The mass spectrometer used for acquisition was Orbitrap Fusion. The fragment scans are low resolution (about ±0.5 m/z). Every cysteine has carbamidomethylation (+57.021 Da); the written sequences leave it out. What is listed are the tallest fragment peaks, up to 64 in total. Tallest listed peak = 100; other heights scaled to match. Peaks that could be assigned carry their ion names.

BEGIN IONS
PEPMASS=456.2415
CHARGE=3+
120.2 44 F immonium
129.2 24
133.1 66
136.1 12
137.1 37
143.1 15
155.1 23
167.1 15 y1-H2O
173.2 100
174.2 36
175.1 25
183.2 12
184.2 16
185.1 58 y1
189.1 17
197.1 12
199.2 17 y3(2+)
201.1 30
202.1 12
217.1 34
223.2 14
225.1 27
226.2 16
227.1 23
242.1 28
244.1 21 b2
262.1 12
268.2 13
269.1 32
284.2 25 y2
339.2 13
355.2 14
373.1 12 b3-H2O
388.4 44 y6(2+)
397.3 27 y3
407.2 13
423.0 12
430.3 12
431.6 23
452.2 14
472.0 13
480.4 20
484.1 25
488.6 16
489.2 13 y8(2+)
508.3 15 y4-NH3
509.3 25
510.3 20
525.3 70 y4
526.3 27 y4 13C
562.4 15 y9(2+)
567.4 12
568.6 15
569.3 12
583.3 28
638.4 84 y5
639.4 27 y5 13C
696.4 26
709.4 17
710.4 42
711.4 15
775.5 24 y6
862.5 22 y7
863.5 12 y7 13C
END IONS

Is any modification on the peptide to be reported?
Yes, the peptide has a heavy SILAC label on R11.

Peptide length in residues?
11 residues long.

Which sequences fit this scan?
DQFNSHIQLVR(+10) (confidence 99%)

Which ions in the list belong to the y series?
y1, y2, y3, y4, y5, y6, y7, y8 and y9.

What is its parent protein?
RING finger protein 214 (RNF214, Q8ND24), residues 413 to 423.

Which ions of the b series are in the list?
b2.

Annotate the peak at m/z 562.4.
The ion observed at m/z 562.4 is y9(2+). It represents the last 9 residues (FNSHIQLVR), charge 2+.